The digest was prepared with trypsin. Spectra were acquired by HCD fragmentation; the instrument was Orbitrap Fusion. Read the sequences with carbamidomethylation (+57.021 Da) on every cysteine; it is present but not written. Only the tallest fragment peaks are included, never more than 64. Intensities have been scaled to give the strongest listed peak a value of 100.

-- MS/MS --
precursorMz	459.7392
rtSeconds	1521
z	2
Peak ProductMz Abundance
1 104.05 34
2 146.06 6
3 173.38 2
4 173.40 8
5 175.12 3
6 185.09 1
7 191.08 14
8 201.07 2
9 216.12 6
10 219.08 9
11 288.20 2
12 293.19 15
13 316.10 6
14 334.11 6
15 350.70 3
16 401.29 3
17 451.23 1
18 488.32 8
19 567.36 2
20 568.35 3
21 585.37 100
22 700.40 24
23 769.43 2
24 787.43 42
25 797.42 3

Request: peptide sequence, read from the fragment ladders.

The precursor's neutral mass is 917.464 Da, given m/z 459.7392 and charge 2+.

y series from the C-terminal end, starting value H2O + H+ (19.018):
y1 175.12: +156.10 = R
y2 288.20: +113.08 = L/I
y3 401.29: +113.09 = L/I
y4 488.32: +87.03 = S
y5 585.37: +97.05 = P
y6 700.40: +115.03 = D
y7 787.43: +87.03 = S
Remainder from the last y ion to MH+: 131.04 = M

b-ion series, N-terminus onward, starting at 1.007 (a proton):
b2 219.08: +218.07 = a gap (could be A + M(+15.99), or M + S, in either order)
b3 334.11: +115.03 = D

So the match is MSDPSLIR, and its mass works out to 917.464 Da. Telling L from I takes more than these masses.

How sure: 0.99
Annotation: 585.37 (y5+), 787.43 (y7+), 104.05 (M immonium), 700.40 (y6+), 293.19 (y5++), 191.08 (a2+), 219.08 (b2+), 488.32 (y4+), 334.11 (b3+), 316.10 (b3-H2O+), 401.29 (y3+), 175.12 (y1+), 350.70 (y6++), 568.35 (y5-NH3+), 201.07 (b2-H2O+), 288.20 (y2+), 567.36 (y5-H2O+), 185.09 (internal-PS), 451.23 (parent-NH3++)